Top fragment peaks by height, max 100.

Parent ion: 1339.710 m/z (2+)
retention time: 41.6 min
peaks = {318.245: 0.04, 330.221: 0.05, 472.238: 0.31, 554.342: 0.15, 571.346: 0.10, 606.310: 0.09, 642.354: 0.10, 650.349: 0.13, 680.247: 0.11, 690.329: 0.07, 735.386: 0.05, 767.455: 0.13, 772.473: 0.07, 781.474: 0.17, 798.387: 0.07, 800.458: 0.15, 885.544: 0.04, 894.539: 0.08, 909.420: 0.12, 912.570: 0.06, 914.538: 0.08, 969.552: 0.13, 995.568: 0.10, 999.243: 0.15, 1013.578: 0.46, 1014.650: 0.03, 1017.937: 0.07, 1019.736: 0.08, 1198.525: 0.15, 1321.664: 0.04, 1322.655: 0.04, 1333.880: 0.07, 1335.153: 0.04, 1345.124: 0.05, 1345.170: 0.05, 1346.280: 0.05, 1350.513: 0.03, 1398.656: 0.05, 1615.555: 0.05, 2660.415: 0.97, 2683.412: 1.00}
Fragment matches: {"y6": 606.310, "y9": 909.420, "y14": 1398.656, "b4": 472.238, "b9": 1013.578, "b9-H2O": 995.568}
Best match: DIKDLTILTPGLTVTSTSSEASTTAR (60%)

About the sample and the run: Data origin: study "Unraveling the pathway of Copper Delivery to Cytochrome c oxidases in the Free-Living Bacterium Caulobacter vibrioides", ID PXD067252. The sample was taken from Caulobacter vibrioides NA1000. The peptides come from proteins digested with trypsin. The instrument was timsTOF Pro.